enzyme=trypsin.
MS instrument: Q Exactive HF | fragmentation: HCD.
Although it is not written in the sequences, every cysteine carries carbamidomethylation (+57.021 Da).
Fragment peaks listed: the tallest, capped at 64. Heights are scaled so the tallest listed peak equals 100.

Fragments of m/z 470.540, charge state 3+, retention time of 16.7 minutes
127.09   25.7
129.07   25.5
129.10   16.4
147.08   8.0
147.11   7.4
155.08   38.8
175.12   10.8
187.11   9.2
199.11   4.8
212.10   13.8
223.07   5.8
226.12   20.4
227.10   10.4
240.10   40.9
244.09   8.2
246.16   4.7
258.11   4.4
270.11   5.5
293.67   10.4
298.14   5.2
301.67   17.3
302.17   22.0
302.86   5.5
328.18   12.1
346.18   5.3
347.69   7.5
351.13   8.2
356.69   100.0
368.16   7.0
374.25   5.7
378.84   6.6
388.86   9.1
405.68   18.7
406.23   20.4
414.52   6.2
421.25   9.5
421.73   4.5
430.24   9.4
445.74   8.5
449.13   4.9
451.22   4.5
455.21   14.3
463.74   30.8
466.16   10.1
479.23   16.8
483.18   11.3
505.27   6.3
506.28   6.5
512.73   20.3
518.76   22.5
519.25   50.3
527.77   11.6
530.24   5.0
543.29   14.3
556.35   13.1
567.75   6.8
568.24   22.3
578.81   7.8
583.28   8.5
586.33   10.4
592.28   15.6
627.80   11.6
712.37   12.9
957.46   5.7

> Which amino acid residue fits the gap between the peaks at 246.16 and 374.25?
It works out to 128.09, which fits lysine (K) (residue mass 128.09).

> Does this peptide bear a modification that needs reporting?
Yes. To report: phosphorylation on S7.

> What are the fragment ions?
{"175.12": "y1+ +R", "246.16": "y2+ +A", "374.25": "y3+ +K", "586.33": "y5+ +PD", "293.67": "y5++", "405.68": "y7++ +GS(+79.97)", "455.21": "y8++ +V", "512.73": "y9++ +D", "258.11": "b2+ +EQ", "328.18": "y6-H3PO4++", "712.37": "y7-H3PO4+", "356.69": "y7-H3PO4++", "406.23": "y8-H3PO4++", "463.74": "y9-H3PO4++", "527.77": "y10-H3PO4++", "567.75": "y10-H2O++", "568.24": "y10-NH3++", "240.10": "b2-H2O+", "368.16": "b3-H2O+", "483.18": "b4-H2O+", "244.09": "int QD"}

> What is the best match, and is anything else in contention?
* EQQDVGS(+79.97)PDKAR (prob. 99%)